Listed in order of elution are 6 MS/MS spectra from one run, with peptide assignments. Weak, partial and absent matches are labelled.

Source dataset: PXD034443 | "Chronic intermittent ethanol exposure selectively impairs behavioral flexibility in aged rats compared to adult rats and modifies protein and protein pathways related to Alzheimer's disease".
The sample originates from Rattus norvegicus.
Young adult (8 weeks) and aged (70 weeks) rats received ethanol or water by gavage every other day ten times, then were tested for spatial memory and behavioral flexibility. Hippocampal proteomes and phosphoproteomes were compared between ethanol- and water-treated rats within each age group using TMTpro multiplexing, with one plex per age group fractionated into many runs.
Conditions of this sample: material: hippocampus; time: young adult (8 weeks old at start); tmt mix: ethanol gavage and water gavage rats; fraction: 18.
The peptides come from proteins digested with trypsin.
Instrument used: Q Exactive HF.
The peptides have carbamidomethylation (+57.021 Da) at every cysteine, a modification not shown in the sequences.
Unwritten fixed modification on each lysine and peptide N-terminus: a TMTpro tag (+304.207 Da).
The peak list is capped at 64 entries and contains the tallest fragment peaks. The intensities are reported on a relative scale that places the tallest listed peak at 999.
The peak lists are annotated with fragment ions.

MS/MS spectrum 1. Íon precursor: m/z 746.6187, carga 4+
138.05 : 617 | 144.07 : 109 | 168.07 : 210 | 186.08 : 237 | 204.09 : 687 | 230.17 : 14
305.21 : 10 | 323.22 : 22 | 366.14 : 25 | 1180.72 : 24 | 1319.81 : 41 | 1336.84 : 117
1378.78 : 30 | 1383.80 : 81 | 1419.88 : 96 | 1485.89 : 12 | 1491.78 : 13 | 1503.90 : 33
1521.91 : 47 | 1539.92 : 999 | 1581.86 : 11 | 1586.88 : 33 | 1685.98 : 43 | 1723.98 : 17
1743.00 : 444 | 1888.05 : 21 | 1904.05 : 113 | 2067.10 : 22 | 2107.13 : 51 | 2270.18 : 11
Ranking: not identified

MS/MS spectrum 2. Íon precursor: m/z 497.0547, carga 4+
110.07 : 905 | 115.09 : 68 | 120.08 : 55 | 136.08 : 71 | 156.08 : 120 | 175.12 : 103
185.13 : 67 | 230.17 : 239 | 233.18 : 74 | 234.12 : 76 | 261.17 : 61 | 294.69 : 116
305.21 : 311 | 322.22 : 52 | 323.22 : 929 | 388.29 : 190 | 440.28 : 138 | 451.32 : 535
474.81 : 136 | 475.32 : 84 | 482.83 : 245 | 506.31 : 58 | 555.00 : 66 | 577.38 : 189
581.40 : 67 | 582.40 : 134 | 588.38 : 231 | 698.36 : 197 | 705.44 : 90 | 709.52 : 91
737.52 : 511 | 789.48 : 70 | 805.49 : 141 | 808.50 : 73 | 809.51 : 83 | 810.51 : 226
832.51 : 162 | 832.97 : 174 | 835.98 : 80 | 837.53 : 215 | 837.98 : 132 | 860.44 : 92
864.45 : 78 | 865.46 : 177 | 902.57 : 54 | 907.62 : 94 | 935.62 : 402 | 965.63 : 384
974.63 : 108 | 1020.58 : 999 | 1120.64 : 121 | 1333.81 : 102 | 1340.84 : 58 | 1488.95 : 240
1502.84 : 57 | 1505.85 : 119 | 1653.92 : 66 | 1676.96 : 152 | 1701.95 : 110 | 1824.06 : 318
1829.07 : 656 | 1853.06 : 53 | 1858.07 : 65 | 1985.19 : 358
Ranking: none found

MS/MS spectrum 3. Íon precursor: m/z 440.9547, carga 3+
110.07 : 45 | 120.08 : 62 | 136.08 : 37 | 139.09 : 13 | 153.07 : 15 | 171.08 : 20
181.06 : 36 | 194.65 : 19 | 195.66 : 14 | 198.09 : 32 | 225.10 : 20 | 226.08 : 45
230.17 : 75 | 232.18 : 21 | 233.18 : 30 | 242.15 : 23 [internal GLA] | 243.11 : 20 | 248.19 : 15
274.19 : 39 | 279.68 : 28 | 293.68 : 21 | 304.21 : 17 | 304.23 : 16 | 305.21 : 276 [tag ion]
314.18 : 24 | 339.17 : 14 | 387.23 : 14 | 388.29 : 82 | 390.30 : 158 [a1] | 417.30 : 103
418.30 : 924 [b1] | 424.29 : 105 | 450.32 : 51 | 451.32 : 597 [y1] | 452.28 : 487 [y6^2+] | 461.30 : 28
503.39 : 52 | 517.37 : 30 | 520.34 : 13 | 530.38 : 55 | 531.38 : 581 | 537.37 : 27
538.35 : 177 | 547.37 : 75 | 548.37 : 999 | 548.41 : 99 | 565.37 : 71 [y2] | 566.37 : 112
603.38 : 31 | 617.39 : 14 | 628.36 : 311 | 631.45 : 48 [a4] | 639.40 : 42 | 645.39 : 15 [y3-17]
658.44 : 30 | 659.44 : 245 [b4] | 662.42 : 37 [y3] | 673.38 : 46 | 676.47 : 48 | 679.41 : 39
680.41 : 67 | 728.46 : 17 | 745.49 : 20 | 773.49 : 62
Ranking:
1. LGLAPNK (prob. 0.25)

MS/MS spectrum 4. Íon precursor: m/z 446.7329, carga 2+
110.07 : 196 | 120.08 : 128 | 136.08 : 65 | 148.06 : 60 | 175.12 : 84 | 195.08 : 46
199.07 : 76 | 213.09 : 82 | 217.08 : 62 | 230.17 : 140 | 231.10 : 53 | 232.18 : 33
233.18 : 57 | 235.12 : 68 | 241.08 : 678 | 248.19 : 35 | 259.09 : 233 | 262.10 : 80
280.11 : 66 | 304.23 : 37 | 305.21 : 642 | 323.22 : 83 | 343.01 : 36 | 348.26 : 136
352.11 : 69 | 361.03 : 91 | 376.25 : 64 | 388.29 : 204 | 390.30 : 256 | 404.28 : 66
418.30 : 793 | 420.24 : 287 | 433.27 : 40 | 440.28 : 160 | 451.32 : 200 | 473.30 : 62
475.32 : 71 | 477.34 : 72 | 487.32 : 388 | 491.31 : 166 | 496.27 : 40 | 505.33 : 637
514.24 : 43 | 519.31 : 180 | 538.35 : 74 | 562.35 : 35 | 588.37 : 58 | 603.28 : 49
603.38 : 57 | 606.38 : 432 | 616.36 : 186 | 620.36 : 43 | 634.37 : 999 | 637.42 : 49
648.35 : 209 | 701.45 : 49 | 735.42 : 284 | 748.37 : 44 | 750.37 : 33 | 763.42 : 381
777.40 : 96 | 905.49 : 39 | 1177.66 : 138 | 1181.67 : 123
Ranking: unassigned

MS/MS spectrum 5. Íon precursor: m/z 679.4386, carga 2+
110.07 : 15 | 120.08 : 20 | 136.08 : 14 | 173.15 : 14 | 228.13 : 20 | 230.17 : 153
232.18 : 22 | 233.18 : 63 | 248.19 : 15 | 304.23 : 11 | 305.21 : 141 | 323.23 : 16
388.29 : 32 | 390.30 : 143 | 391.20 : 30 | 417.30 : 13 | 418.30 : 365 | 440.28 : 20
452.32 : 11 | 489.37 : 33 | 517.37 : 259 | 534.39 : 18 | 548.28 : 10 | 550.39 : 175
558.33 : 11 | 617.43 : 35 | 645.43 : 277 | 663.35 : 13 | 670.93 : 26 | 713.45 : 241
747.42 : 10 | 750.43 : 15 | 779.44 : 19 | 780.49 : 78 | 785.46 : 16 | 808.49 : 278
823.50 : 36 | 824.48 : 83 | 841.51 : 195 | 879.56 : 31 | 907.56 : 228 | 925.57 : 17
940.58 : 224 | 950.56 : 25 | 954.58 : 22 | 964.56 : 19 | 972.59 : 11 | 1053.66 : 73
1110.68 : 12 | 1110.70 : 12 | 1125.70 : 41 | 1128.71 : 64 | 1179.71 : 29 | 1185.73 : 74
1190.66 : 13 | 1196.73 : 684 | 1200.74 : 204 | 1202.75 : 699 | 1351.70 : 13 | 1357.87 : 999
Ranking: no confident match

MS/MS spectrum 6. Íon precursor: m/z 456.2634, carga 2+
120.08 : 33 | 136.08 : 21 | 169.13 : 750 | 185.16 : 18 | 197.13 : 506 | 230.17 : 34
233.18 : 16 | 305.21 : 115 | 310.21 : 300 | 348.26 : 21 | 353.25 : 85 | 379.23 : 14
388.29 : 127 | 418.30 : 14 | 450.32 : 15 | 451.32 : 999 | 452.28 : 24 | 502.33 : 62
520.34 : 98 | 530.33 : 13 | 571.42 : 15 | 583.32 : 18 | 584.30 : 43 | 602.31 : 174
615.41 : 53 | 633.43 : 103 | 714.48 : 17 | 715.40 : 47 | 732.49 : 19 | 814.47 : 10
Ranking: unknown